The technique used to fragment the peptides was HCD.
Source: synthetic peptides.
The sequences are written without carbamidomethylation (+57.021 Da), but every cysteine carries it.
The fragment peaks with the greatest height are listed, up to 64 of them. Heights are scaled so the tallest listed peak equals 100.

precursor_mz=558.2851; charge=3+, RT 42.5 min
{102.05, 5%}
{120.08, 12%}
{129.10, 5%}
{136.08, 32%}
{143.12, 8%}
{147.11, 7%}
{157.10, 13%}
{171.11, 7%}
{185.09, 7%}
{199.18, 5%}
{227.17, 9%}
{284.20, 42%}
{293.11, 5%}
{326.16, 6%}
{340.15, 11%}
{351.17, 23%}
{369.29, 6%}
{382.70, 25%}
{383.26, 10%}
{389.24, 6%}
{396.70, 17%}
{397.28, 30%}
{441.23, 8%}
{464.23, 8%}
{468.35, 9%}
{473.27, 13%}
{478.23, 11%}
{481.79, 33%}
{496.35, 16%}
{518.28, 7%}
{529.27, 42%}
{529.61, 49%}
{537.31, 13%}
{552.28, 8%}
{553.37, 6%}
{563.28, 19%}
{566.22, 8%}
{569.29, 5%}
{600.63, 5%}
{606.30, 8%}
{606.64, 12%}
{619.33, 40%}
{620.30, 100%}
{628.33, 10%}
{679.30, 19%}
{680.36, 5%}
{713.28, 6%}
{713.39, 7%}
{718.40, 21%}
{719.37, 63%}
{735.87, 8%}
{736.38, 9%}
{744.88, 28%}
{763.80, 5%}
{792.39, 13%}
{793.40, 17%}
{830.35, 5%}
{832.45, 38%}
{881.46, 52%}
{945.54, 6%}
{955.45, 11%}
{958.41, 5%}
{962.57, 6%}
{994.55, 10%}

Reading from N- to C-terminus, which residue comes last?
Lysine (K).

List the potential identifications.
1) SPEDHLIYVTELEK - 99%

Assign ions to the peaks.
- 147.11: y(1)
- 389.24: y(3)
- 518.28: y(4)
- 619.33: y(5)
- 718.40: y(6)
- 881.46: y(7)
- 441.23: y(7)++
- 994.55: y(8)
- 680.36: y(11)++
- 744.88: y(12)++
- 793.40: y(13)++
- 529.27: y(13)+++
- 185.09: b(2)
- 566.22: b(5)
- 679.30: b(6)
- 340.15: b(6)++
- 792.39: b(7)
- 396.70: b(7)++
- 955.45: b(8)
- 478.23: b(8)++
- 129.10: y(1)-H2O
- 735.87: y(12)-H2O++
- 157.10: a(2)
- 552.28: prec-H2O+++
- 102.05: imm. E
- 136.08: imm. Y
- 529.61: y(13)+++ isotope
- 736.38: y(12)-H2O++ isotope